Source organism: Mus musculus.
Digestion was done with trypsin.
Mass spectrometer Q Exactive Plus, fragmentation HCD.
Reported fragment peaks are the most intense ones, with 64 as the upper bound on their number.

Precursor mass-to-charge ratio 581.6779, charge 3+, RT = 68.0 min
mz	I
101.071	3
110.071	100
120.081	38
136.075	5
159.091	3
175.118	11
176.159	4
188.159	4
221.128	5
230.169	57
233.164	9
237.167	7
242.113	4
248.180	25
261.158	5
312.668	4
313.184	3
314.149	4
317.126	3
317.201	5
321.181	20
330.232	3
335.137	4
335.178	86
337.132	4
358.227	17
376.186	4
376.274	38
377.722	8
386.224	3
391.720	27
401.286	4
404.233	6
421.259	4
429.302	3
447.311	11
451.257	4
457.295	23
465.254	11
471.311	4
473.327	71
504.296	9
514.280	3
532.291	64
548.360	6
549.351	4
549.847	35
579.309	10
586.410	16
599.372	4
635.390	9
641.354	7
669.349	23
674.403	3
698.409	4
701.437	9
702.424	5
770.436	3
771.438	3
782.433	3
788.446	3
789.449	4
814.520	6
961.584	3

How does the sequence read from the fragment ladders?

Given a precursor m/z of 581.6779 and a charge of 3+, the neutral mass equals 1742.012 Da.

Take water plus a proton (19.018) as the start and read the y series from the C-terminus:
y1 376.274: +357.256 = K(+229.16)
y2 473.327: +97.053 = P
y3 586.410: +113.083 = L/I
y4 701.437: +115.027 = D
y5 814.520: +113.083 = L/I
y6 961.584: +147.064 = F
Going from the last y ion to the whole peptide (MH+): 781.44 = residues not identified by this step

b fragments, read from the N-terminus, starting with one proton (1.007):
b1 317.201: +316.194 = S with the terminal +229.16
b2 404.233: +87.032 = S
b3 532.291: +128.058 = Q
b4 669.349: +137.058 = H
b5 782.433: +113.084 = L/I

It matches [TMT6plex]-SSQHLFLDLPK[TMT6plex], which is 1742.013 Da by calculation. Note that the steps do not separate L from I.

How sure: 0.99
Identified fragments:
- 101.071: Imm-Q
- 110.071: Imm-H
- 120.081: Imm-F
- 230.169: cleaved tag
- 233.164: internal LF-CO
- 237.167: y2++
- 261.158: internal LF
- 317.201: b1+
- 335.178: b4++
- 376.186: internal FLD
- 376.274: y1+
- 386.224: b2-H2O+
- 391.720: b5++
- 404.233: b2+
- 465.254: b6++
- 473.327: y2+
- 504.296: a3+
- 514.280: b3-H2O+
- 532.291: b3+
- 579.309: b8++
- 586.410: y3+
- 641.354: a4+
- 669.349: b4+
- 701.437: y4+
- 782.433: b5+
- 814.520: y5+
- 961.584: y6+